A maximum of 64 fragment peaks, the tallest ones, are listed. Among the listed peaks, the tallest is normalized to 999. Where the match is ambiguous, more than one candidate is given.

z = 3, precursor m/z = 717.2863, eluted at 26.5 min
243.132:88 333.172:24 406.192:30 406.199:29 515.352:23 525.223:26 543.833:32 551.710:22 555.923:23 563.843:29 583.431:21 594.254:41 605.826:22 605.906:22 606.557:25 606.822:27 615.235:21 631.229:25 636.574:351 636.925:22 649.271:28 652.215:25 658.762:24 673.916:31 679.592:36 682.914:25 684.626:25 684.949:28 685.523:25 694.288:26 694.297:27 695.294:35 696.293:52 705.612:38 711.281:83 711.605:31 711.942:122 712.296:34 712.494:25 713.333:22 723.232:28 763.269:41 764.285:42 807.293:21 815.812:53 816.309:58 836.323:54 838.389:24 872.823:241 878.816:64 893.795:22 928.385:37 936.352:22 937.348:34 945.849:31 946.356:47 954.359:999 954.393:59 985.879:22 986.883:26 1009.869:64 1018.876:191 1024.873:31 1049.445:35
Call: LEYNY(ph)NSHNVY(ph)IM(ox)ADK
Confidence: 99%
Monoisotopic mass: 2148.8265 Da | Precursor error: +4.9 ppm | Bonds covered: 8 of 15 | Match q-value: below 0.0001 | From protein: Green fluorescent protein (GFP, P42212) | Location: 141-156 | Observed mass: 2148.837 Da | Residues the ladder does not order: N6-H8, N9-V10, Y11-M13, A14-K16
Identified fragments: 333.17 = y3; 836.32 = y6; 1049.45 = y8; 525.22 = y8++; 694.29 = y11++; 815.81 = y12++; 872.82 = y13++; 954.36 = y14++; 636.57 = y14+++; 1018.88 = y15++; 243.13 = b2; 406.20 = b3; 763.27 = b5; 807.29 = y12-NH3++; 945.85 = y14-NH3++; 986.88 = y15-CH4SO++; 1009.87 = y15-H2O++; 936.35 = b14-NH3++; 684.63 = p-H3PO4+++; 711.28 = p-H2O+++; 711.61 = p-NH3+++; 816.31 = y12++ M+1; 946.36 = y14-NH3++ M+1

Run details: Sample species: Homo sapiens. Conditions of this sample: strain: HEK293T; material: cell lysate; extract: TiO2 phosphopeptide enrichment. The proteins were cleaved with trypsin.